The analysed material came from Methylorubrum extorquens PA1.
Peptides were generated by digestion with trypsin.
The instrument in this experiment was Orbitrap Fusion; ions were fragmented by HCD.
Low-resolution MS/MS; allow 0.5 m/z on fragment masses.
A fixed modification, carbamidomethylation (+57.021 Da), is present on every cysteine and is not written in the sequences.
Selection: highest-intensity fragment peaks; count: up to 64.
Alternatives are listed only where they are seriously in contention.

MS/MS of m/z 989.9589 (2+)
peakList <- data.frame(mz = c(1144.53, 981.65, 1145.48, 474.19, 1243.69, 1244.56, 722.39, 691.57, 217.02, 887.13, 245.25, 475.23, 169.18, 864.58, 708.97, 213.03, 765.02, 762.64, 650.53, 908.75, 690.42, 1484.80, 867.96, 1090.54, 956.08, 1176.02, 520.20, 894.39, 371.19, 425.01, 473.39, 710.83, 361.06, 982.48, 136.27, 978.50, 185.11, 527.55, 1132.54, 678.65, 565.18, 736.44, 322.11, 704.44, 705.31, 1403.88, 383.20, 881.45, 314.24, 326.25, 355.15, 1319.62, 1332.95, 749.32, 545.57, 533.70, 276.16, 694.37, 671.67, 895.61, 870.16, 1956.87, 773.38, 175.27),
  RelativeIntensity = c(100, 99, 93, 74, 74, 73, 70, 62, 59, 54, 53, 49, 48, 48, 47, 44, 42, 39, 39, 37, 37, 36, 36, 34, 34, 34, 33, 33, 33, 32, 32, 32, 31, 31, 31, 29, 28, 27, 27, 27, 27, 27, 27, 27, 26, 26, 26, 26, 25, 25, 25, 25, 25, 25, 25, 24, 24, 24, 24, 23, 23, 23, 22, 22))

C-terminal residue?
Arginine (R)

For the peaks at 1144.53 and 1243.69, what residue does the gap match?
The residue matching the gap of 99.16 is valine (V), residue mass 99.07.

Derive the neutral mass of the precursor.
1977.903 Da, i.e. (m/z − 1.00728) × 2.

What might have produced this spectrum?
- LMSYAGLVYSGDTTDETR (99%)

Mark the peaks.
136.27 is imm Y, 175.27 is y1, 245.25 is b2, 276.16 is y2, 314.24 is b3-18, 520.20 is y4, 704.44 is y6-18, 722.39 is y6, 736.44 is b7, 867.96 is y16^2, 894.39 is y8, 1144.53 is y10, 1243.69 is y11, 1244.56 is y11 isotope, 1484.80 is y14

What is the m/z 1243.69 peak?
The identity of the m/z 1243.69 peak is y11: the last 11 residues (VYSGDTTDETR), charge 1+.

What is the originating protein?
M3 family oligoendopeptidase (KEC54_15475, A0AAX3W9E2), residues 105 to 122; it is shared, with other genes numbering 2.

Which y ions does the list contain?
y1, y2, y4, y6, y8, y10, y11, y14 and y16.

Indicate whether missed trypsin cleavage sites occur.
Zero missed sites.